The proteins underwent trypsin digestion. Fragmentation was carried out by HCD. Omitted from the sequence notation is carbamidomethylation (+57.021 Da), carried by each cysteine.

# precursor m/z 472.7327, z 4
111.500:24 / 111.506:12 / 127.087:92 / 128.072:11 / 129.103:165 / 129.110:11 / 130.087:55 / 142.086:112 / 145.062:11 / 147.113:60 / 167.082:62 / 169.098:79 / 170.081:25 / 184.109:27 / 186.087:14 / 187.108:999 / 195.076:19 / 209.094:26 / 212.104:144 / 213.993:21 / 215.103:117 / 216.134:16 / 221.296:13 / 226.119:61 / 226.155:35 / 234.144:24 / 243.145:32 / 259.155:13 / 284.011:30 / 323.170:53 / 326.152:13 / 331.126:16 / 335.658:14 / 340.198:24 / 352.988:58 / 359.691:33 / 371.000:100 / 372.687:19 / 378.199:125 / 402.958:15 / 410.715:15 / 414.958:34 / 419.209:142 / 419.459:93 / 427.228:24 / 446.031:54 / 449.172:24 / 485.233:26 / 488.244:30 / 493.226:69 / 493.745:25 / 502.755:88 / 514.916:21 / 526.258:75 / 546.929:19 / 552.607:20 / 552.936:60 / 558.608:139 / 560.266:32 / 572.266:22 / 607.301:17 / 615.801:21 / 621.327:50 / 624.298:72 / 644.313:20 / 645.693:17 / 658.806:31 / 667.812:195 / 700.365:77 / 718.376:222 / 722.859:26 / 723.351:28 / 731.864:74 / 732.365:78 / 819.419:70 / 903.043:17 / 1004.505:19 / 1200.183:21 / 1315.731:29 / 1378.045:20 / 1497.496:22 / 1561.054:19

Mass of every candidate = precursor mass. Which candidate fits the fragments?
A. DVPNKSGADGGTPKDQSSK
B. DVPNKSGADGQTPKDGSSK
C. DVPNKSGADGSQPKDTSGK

B: DVPNKSGADGQTPKDGSSK. Ion matches (b and y): 12 for A, 18 for B and 11 for C.

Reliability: confident
Identified fragments: 129.10 y1-H2O, 130.09 y1-NH3, 145.06 int. SG, 147.11 y1, 184.11 int. PN-CO, 186.09 int. GQ, 187.11 a2, 212.10 int. PN, 215.10 b2, 216.13 y2-H2O, 226.16 int. PK, 234.14 y2, 243.15 int. NK, 331.13 int. SGAD, 340.20 int. PNK, 359.69 y7²⁺, 378.20 y4, 419.21 y17⁴⁺, 419.46 y17⁴⁺ isotope, 427.23 int. PNKS, 485.23 int. PKDGS, 488.24 y15³⁺, 493.23 y5, 493.75 y10-H2O²⁺, 502.76 y10²⁺, 526.26 y16³⁺, 558.61 y17³⁺, 560.27 y11²⁺, 572.27 int. PKDGSS, 621.33 y6, 624.30 y13²⁺, 658.81 y14-H2O²⁺, 667.81 y14²⁺, 700.37 y7-H2O, 718.38 y7, 722.86 y15-H2O²⁺, 723.35 y15-NH3²⁺, 731.86 y15²⁺, 732.37 y15²⁺ isotope, 819.42 y8, 1004.51 y10